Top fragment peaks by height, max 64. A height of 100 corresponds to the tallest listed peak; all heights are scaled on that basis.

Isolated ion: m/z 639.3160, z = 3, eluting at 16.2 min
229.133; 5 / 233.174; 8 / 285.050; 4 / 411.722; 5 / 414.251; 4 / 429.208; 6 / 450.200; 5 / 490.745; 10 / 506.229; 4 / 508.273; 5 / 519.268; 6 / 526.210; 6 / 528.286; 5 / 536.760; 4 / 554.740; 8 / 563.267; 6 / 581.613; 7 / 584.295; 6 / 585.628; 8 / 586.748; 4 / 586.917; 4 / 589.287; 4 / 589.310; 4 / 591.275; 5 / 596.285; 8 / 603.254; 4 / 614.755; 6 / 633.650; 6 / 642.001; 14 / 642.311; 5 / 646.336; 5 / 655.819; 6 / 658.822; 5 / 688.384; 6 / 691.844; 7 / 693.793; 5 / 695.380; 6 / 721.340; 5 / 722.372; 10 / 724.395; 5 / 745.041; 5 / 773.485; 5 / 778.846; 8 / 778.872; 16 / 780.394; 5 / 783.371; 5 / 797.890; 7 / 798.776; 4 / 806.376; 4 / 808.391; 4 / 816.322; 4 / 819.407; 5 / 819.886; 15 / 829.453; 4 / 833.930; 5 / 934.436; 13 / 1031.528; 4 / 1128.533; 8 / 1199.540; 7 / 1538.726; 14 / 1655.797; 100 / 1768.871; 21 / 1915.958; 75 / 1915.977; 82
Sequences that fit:
1) FIVDNKAGHQENTSEAR	near certain
Elemental formula: C80H126N26O29 | Bonds covered: 9 of 16 | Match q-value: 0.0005 | Order not fixed by the main ion series: A7-H9, E11-N12, T13-R17
Fragment annotation:
229.133; 5 (y2-NH3) / 233.174; 8 (?) / 285.050; 4 (?) / 411.722; 5 (?) / 414.251; 4 (?) / 429.208; 6 (internal DNKA) / 450.200; 5 (?) / 490.745; 10 (?) / 506.229; 4 (?) / 508.273; 5 (?) / 519.268; 6 (?) / 526.210; 6 (?) / 528.286; 5 (?) / 536.760; 4 (?) / 554.740; 8 (?) / 563.267; 6 (y5) / 581.613; 7 (?) / 584.295; 6 (?) / 585.628; 8 (?) / 586.748; 4 (?) / 586.917; 4 (?) / 589.287; 4 (b5) / 589.310; 4 (?) / 591.275; 5 (y11-H2O²⁺) / 596.285; 8 (?) / 603.254; 4 (?) / 614.755; 6 (?) / 633.650; 6 (p-NH3³⁺) / 642.001; 14 (?) / 642.311; 5 (?) / 646.336; 5 (?) / 655.819; 6 (y12-NH3²⁺) / 658.822; 5 (?) / 688.384; 6 (?) / 691.844; 7 (?) / 693.793; 5 (?) / 695.380; 6 (?) / 721.340; 5 (y13²⁺) / 722.372; 10 (?) / 724.395; 5 (?) / 745.041; 5 (?) / 773.485; 5 (?) / 778.846; 8 (y14²⁺) / 778.872; 16 (?) / 780.394; 5 (?) / 783.371; 5 (?) / 797.890; 7 (?) / 798.776; 4 (?) / 806.376; 4 (y7) / 808.391; 4 (?) / 816.322; 4 (?) / 819.407; 5 (?) / 819.886; 15 (y15-NH3²⁺) / 829.453; 4 (?) / 833.930; 5 (?) / 934.436; 13 (y8) / 1031.528; 4 (?) / 1128.533; 8 (?) / 1199.540; 7 (y11) / 1538.726; 14 (?) / 1655.797; 100 (y15) / 1768.871; 21 (y16) / 1915.958; 75 (?) / 1915.977; 82 (?)

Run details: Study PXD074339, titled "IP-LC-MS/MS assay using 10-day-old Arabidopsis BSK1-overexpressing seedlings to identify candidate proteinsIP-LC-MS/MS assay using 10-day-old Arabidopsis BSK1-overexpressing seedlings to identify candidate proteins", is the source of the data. The origin of the sample is Arabidopsis thaliana. The study seeks proteins that interact with the kinase BSK1 in Arabidopsis. The sample: material: seedlings; time: 10 days; extract: anti-GFP immunoprecipitation. The protease used was trypsin. Acquisition details: instrument timsTOF Pro, fragmentation CID.